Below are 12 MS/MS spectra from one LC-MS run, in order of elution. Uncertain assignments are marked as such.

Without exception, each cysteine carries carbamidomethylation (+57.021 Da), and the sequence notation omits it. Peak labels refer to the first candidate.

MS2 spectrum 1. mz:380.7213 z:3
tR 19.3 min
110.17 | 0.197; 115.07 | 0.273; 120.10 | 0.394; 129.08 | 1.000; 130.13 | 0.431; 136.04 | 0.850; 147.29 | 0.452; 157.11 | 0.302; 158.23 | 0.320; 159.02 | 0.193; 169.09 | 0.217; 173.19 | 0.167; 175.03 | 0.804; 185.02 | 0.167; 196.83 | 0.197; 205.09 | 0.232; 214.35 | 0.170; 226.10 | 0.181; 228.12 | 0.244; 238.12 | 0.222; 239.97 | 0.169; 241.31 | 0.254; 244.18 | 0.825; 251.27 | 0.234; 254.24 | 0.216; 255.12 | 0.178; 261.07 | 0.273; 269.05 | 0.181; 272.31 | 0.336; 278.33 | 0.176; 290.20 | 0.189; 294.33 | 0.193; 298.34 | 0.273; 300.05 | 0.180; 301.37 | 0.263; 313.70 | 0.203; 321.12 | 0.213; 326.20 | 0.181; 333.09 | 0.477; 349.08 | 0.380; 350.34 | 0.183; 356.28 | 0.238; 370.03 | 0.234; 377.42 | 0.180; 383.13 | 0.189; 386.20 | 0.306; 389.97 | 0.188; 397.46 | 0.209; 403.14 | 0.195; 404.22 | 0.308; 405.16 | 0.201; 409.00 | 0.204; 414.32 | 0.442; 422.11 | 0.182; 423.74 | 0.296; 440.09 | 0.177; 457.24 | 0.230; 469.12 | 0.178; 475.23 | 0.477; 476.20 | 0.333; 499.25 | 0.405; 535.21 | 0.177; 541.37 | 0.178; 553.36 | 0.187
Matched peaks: no ion series assigned
Sequence: no peptide assigned
Measured neutral mass: 1139.142 Da

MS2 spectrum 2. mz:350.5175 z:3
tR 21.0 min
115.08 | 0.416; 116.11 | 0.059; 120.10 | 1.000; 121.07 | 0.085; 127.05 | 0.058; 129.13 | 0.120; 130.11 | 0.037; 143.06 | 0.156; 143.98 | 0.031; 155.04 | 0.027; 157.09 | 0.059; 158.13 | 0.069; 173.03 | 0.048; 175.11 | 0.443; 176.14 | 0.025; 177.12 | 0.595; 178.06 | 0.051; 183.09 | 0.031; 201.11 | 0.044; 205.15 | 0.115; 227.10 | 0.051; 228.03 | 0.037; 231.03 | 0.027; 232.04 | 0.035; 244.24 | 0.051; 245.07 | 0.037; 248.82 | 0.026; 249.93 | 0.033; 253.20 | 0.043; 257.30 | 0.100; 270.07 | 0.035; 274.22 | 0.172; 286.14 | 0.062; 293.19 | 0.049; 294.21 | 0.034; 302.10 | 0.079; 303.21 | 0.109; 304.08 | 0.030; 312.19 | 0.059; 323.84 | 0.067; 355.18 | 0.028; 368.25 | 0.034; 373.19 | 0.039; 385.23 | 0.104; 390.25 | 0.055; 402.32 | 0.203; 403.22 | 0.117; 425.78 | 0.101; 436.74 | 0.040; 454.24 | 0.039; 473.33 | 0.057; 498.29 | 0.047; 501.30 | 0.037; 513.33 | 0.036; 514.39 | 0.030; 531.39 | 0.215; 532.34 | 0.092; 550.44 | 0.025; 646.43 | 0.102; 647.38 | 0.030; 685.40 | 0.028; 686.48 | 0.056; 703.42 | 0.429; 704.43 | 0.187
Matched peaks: 175.11 y1 +R | 303.21 y2 +K | 402.32 y3 +V | 531.39 y4 +E | 646.43 y5 +D | 323.84 y5(2+) | 703.42 y6 +G | 425.78 y7(2+) +F | 454.24 y8(2+) +G | 143.06 b2 +AA | 157.09 y1-H2O | 158.13 y1-NH3 | 385.23 y3-NH3 | 513.33 y4-H2O | 115.08 a2 | 120.10 imm(F) | 532.34 y4 iso1 | 647.38 y5 iso1 | 704.43 y6 iso1
Sequence: AAGFGDEVKR (confidence 99%)
Molecular formula: C45H72N14O15; Calculated monoisotopic mass: 1048.5302 Da; Protein: Glutamyl-tRNA(Gln) amidotransferase subunit A (gatA, A0ABU5LRS6); Location: 354-363; Measured neutral mass: 1048.531 Da

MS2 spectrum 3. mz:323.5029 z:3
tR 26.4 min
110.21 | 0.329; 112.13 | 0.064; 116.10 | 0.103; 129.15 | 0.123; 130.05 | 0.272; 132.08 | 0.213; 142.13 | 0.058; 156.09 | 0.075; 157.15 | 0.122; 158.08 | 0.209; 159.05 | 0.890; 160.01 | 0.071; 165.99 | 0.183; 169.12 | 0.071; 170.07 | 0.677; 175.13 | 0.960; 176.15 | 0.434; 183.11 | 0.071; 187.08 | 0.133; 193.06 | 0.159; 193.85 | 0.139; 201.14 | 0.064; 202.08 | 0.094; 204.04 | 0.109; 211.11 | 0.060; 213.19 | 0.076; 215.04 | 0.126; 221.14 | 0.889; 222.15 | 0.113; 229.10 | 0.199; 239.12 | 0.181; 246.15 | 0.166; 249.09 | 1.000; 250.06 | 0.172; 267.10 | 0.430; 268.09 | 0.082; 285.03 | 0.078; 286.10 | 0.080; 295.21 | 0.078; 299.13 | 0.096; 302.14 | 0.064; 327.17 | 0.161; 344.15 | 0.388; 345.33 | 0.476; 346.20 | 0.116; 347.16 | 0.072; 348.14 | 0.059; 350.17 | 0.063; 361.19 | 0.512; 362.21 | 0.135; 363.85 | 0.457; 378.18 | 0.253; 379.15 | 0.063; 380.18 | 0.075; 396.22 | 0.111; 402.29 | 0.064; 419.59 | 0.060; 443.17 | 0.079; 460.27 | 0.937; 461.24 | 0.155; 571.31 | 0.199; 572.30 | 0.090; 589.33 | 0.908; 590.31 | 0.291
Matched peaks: no ion series assigned
Sequence: unknown
Measured neutral mass: 967.487 Da

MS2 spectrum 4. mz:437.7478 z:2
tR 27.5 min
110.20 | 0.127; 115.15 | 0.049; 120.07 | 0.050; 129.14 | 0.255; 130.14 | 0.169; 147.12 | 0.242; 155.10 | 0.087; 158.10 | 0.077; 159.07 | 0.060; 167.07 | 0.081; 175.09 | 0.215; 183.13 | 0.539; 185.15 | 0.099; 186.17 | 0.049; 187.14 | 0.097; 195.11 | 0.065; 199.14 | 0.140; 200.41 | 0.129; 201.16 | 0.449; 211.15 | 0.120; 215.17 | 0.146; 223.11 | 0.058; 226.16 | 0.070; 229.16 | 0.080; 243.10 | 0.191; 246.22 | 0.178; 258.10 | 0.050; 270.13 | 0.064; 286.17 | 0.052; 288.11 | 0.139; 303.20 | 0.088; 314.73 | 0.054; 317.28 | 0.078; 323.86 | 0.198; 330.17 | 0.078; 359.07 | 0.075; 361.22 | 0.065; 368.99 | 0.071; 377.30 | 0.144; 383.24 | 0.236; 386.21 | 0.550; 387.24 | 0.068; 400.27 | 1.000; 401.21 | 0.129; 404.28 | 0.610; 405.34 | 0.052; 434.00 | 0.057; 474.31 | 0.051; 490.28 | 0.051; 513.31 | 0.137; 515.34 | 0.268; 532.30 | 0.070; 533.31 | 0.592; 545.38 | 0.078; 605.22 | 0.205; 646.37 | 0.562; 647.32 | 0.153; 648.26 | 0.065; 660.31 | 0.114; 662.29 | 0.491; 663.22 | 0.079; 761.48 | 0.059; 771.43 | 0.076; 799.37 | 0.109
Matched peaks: 147.12 y1 +K | 246.22 y2 +V | 317.28 y3 +A | 404.28 y4 +S | 533.31 y5 +E | 646.37 y6 +L | 323.86 y6(2+) | 129.14 y1-H2O | 515.34 y5-H2O | 211.15 b2-H2O | 201.16 a2 | 405.34 y4 iso1 | 647.32 y6 iso1
Sequence: EVLESAVK (confidence 95%)
Molecular formula: C38H67N9O14; Calculated monoisotopic mass: 873.4807 Da; Measured neutral mass: 873.481 Da

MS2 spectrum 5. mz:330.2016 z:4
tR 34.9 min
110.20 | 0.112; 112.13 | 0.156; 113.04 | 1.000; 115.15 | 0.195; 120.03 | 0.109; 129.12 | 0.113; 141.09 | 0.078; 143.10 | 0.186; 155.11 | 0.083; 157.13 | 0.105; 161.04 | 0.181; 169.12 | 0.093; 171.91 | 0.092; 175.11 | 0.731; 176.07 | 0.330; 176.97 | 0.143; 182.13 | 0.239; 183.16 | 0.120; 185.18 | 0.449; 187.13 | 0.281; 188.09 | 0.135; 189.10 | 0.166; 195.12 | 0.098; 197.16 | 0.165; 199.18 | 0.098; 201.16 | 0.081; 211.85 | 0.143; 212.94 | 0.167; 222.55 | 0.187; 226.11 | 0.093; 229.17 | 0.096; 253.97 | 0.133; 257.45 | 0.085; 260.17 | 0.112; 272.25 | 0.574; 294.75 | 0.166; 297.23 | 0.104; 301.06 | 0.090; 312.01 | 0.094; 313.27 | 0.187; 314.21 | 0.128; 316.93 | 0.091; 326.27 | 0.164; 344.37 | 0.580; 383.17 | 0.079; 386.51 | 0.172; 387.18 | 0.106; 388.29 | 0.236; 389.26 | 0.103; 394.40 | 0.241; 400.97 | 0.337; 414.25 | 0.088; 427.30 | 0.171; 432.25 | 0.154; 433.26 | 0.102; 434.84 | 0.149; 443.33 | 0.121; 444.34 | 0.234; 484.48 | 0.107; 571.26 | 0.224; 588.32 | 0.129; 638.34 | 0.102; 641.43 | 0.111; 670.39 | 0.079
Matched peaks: 175.11 y1 +R | 444.34 y3 +LR | 272.25 y4(2+) +V | 386.51 y6(2+) +LD | 434.84 y7(2+) +P | 484.48 y8(2+) +V | 195.12 b2 +HG | 388.29 b7(2+) | 432.25 b4-H2O
Sequence: HGRVPLDVLRR (confidence 90%)
Molecular formula: C57H100N22O14; Calculated monoisotopic mass: 1316.7789 Da; Measured neutral mass: 1316.777 Da

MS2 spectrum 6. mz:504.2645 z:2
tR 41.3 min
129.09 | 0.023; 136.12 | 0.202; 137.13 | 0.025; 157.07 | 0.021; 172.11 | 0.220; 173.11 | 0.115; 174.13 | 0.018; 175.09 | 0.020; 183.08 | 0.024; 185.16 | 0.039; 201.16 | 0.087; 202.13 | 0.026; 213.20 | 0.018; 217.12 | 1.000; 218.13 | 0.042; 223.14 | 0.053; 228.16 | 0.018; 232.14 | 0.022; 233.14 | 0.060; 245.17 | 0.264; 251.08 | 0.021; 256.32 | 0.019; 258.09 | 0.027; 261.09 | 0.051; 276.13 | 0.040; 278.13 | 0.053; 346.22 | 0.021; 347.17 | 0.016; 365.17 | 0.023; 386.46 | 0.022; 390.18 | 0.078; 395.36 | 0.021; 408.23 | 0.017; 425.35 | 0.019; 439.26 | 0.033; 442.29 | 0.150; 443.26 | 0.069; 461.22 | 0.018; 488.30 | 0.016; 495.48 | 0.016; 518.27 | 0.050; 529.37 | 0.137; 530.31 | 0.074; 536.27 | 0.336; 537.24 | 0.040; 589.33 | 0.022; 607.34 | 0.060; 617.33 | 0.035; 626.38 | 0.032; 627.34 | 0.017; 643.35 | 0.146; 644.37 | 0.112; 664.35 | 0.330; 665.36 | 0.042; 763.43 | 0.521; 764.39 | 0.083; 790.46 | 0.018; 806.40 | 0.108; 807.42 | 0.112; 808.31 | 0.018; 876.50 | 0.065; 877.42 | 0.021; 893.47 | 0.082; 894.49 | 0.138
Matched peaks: 276.13 y2 +EK | 439.26 y3 +Y | 536.27 y4 +P | 607.34 y5 +A | 664.35 y6 +G | 763.43 y7 +V | 876.50 y8 +I | 245.17 b2 +MI | 129.09 y1-H2O | 258.09 y2-H2O | 518.27 y4-H2O | 589.33 y5-H2O | 217.12 a2 | 136.12 imm(Y) | 537.24 y4 iso1 | 665.36 y6 iso1 | 764.39 y7 iso1 | 877.42 y8 iso1
Sequence: MIVGAPYEK (confidence 99%)
Molecular formula: C46H74N10O13S; Calculated monoisotopic mass: 1006.5158 Da; Measured neutral mass: 1006.514 Da

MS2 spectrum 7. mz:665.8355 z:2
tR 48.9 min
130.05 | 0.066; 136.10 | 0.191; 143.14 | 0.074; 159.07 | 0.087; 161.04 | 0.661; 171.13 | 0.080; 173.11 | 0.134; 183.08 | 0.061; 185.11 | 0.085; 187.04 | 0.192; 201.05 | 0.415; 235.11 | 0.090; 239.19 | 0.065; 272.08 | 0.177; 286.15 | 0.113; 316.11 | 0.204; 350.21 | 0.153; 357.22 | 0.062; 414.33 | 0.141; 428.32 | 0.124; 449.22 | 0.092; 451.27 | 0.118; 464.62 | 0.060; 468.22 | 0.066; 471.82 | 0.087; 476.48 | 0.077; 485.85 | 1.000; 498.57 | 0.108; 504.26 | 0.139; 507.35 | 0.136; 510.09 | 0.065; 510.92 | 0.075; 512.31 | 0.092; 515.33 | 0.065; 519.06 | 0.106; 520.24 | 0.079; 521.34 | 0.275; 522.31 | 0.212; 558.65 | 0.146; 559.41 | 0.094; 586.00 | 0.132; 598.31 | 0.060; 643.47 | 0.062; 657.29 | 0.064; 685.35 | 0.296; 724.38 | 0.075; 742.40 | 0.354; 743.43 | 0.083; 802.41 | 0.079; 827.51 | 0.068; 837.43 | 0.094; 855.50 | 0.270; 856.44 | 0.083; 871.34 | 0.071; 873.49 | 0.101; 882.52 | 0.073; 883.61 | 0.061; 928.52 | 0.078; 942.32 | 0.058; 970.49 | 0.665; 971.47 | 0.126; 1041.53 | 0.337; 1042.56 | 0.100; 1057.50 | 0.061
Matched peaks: 161.04 y2 +AA | 350.21 b3 +VLH | 451.27 b4 +T | 522.31 b5 +A | 685.35 b6 +Y | 742.40 b7 +G | 855.50 b8 +L | 428.32 b8(2+) | 970.49 b9 +D | 485.85 b9(2+) | 1041.53 b10 +A | 521.34 b10(2+) | 586.00 b11(2+) +E | 143.14 y2-H2O | 272.08 y3-H2O | 504.26 b5-H2O | 724.38 b7-H2O | 837.43 b8-H2O | 185.11 a2 | 827.51 a8 | 136.10 imm(Y) | 743.43 b7 iso1 | 856.44 b8 iso1 | 971.47 b9 iso1 | 1042.56 b10 iso1
Sequence: VLHTAYGLDAEAA (confidence 98%)
Molecular formula: C59H91N15O20; Calculated monoisotopic mass: 1329.6565 Da; Measured neutral mass: 1329.656 Da

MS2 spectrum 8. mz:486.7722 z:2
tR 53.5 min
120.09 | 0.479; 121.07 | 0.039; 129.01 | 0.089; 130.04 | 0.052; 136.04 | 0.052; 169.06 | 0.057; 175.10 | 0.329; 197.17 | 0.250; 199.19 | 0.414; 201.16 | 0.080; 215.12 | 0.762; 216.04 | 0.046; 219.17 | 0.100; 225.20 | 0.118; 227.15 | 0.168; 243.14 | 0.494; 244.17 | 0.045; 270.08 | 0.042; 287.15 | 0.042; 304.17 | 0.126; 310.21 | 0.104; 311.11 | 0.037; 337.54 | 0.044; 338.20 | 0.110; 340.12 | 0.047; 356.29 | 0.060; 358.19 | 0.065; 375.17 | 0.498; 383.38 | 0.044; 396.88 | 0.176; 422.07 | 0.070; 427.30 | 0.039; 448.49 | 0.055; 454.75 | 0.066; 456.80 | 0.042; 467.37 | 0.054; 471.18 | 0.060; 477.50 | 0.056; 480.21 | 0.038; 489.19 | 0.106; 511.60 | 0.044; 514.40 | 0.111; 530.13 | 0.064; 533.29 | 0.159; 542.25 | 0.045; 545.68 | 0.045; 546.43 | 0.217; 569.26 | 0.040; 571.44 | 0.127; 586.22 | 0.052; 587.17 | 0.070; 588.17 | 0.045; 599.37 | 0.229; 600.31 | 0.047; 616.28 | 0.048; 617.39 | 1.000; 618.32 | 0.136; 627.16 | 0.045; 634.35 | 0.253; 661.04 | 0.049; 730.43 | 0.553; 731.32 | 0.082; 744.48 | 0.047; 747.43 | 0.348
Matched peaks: 175.10 y1 +R | 304.17 y2 +E | 375.17 y3 +A | 617.39 y5 +EL | 730.43 y6 +I | 243.14 b2 +EL | 356.29 b3 +I | 287.15 y2-NH3 | 358.19 y3-NH3 | 599.37 y5-H2O | 225.20 b2-H2O | 338.20 b3-H2O | 215.12 a2 | 618.32 y5 iso1 | 731.32 y6 iso1
Sequence: ELIELAER (confidence 99%)
Molecular formula: C42H73N11O15; Calculated monoisotopic mass: 971.5288 Da; Measured neutral mass: 971.530 Da

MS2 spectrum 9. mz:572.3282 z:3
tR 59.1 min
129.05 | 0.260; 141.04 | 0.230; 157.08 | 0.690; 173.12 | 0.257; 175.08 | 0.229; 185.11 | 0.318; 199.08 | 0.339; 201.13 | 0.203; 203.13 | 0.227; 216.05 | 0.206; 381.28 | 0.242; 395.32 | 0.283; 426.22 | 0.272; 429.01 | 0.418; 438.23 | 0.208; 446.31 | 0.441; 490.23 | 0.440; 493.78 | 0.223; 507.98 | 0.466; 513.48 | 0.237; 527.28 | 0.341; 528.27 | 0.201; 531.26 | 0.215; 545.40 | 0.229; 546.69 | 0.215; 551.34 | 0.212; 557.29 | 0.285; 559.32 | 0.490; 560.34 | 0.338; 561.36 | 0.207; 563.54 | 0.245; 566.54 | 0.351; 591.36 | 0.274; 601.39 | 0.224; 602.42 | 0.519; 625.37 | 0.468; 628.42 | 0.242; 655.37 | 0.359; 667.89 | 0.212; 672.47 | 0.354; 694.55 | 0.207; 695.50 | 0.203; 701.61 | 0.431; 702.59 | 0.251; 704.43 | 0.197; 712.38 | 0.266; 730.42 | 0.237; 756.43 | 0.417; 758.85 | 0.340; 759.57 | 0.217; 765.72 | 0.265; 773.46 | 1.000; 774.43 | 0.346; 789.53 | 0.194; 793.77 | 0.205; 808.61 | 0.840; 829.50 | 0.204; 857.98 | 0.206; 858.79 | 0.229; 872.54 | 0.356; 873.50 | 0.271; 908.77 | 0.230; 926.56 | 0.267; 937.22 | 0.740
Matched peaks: 175.08 y1 +R | 531.26 y5 | 602.42 y6 +A | 829.50 y8 +QV | 926.56 y9 +P | 789.53 b6 | 395.32 b6(2+) | 507.98 b8(2+) +PQ | 557.29 b9(2+) +V | 628.42 b11(2+) +AA | 129.05 a1 | 157.08 y1-H2O or b2(2+) | 701.61 y7 or y13(2+) | 566.54 p-H2O(3+)
Sequence: RRYEALPQVAAALTR (confidence 90%)
Molecular formula: C75H127N25O21; Calculated monoisotopic mass: 1713.9638 Da; Protein: Alkaline phosphatase (N4G62_14930, A0ABU5LTQ8); Location: 434-448; Measured neutral mass: 1713.963 Da

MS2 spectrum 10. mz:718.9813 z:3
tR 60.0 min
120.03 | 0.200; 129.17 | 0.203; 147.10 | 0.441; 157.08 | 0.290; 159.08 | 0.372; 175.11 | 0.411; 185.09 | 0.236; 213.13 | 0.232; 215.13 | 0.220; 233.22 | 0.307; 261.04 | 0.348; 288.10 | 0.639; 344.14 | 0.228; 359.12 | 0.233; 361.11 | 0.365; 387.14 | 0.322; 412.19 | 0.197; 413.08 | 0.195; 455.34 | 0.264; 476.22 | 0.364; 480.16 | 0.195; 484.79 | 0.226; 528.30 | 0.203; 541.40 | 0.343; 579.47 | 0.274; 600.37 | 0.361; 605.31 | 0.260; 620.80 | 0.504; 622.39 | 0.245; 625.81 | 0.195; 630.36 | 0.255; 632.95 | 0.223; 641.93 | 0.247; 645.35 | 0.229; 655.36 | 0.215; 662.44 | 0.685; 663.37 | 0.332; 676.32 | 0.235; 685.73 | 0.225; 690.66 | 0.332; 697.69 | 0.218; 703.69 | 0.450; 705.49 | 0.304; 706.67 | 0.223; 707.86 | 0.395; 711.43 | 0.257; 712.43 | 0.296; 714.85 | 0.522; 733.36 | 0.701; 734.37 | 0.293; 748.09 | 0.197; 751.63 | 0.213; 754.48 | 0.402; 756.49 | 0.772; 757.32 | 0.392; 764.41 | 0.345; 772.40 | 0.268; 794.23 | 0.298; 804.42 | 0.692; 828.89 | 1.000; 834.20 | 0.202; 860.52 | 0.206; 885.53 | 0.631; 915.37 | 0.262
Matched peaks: 175.11 y1 +R | 361.11 y3 +EG | 476.22 y4 +D | 662.44 y5 +W | 733.36 y6 +A | 804.42 y7 +A | 261.04 b2 +ME | 754.48 b7 | 676.32 b12(2+) | 157.08 y1-H2O | 215.13 y2-NH3 | 344.14 y3-NH3 | 645.35 y5-NH3 | 915.37 y8-NH3 | 233.22 a2 | 159.08 imm(W) | 663.37 y5 iso1 | 734.37 y6 iso1
Sequence: MEGTPHTWPDAQAAWDEGR (confidence 99%)
Molecular formula: C93H131N27O31S; Calculated monoisotopic mass: 2153.9225 Da; Protein: phospholipase C (N4G62_12445, A0ABU5LSC3); Location: 119-137; Measured neutral mass: 2153.922 Da

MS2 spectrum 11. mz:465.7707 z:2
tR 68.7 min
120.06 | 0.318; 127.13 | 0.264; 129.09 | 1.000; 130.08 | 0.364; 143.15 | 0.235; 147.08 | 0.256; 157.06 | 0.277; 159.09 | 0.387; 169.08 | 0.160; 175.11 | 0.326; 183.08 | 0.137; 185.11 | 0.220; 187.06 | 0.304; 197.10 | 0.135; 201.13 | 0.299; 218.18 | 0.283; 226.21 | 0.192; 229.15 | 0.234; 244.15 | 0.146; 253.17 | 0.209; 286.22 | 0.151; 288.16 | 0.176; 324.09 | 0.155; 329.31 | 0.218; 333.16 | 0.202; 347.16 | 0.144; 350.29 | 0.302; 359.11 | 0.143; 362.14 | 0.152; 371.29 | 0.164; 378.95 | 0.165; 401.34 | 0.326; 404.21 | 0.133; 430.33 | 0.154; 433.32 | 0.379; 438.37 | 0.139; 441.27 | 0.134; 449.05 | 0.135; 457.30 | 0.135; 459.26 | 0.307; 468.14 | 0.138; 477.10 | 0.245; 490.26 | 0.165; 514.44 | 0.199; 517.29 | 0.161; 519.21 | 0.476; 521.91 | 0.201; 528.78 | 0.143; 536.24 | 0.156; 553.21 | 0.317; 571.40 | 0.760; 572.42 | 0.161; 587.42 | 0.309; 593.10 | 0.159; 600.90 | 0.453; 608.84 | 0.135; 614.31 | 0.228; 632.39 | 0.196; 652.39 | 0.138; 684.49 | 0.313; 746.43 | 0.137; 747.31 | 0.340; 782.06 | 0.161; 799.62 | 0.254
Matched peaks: no ion series assigned
Sequence: no peptide assigned
Measured neutral mass: 929.527 Da

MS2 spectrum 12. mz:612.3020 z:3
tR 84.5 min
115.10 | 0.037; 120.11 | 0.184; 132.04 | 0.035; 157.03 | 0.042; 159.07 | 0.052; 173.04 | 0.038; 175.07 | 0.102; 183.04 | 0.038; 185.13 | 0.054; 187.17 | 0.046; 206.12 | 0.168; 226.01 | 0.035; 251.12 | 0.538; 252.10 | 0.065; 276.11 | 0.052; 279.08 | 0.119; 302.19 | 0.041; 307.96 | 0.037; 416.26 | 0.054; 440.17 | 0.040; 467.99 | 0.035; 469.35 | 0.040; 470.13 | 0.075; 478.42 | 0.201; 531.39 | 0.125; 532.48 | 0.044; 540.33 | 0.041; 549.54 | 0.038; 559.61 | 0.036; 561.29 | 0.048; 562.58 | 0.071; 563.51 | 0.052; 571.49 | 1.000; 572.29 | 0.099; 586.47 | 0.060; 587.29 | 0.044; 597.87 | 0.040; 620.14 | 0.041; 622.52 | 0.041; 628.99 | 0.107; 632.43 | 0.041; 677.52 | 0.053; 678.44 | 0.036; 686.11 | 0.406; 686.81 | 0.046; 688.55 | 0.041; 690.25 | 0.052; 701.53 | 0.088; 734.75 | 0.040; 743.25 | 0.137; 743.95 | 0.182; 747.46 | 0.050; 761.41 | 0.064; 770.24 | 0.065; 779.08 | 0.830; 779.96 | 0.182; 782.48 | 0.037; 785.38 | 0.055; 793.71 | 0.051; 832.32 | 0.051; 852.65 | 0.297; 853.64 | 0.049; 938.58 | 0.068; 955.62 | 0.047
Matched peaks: 175.07 y1 +R | 531.39 y4 +VTR | 955.62 y8 | 478.42 y8(2+) | 571.49 y9(2+) +W | 628.99 y10(2+) +D | 686.11 y11(2+) +N | 743.25 y12(2+) +D | 779.08 y13(2+) +A | 852.65 y14(2+) +F | 279.08 b2 +MF | 561.29 b5-H2O | 251.12 a2 | 120.11 imm(F) | 159.07 imm(W) | 532.48 y4 iso1
Sequence: MFADNDWPVIDVTRR (confidence 99%)
Molecular formula: C81H123N23O24S; Calculated monoisotopic mass: 1833.8832 Da; Measured neutral mass: 1833.884 Da

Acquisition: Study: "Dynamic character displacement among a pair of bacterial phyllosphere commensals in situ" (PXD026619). Organisms in this study: Rhizobium sp. Leaf68 and Sphingomonas sp. Leaf257. Proteins were cut into peptides with trypsin. These are HCD spectra acquired on Orbitrap Fusion. MS2 resolution: low (0.5 m/z tolerance).